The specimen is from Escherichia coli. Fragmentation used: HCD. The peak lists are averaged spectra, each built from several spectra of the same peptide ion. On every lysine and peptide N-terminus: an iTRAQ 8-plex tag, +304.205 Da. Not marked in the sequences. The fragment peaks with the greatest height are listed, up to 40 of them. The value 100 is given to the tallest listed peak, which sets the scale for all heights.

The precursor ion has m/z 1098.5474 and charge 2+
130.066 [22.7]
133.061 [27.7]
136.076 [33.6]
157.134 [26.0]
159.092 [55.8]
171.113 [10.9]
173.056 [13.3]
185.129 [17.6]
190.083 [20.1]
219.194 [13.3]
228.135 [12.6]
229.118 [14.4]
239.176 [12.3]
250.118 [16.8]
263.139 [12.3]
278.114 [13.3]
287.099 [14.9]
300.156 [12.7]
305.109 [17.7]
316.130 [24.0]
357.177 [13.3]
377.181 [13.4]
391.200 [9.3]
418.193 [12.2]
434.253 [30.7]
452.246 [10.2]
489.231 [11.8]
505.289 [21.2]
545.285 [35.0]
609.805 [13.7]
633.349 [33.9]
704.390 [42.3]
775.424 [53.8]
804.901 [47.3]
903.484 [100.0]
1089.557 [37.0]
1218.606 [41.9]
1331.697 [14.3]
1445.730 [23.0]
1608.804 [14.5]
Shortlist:
- EAQAAQWELNYVALDGN - 0.99
Elemental formula: C90[13C]7H146N25[15N]O32 | Matched intensity: 84% | From protein: Succinate--CoA ligase [ADP-forming] subunit beta (sucC, P0A836) | Species: Escherichia coli | Order not fixed by the main ion series: none
Ions assigned:
130.066 [22.7] (unknown)
133.061 [27.7] (y1)
136.076 [33.6] (imm Y)
157.134 [26.0] (int AL-CO)
159.092 [55.8] (imm W)
171.113 [10.9] (int VA)
173.056 [13.3] (y2-NH3)
185.129 [17.6] (int AL)
190.083 [20.1] (y2)
219.194 [13.3] (unknown)
228.135 [12.6] (int LN)
229.118 [14.4] (int LD)
239.176 [12.3] (unknown)
250.118 [16.8] (int NY-CO)
263.139 [12.3] (int YV)
278.114 [13.3] (int NY)
287.099 [14.9] (y3-H2O)
300.156 [12.7] (int ALD)
305.109 [17.7] (y3)
316.130 [24.0] (int WE)
357.177 [13.3] (int ELN)
377.181 [13.4] (int NYV)
391.200 [9.3] (int LNY)
418.193 [12.2] (y4)
434.253 [30.7] (b1)
452.246 [10.2] (unknown)
489.231 [11.8] (y5)
505.289 [21.2] (b2)
545.285 [35.0] (unknown)
609.805 [13.7] (unknown)
633.349 [33.9] (b3)
704.390 [42.3] (b4)
775.424 [53.8] (b5)
804.901 [47.3] (unknown)
903.484 [100.0] (b6)
1089.557 [37.0] (b7)
1218.606 [41.9] (b8)
1331.697 [14.3] (b9)
1445.730 [23.0] (b10)
1608.804 [14.5] (b11)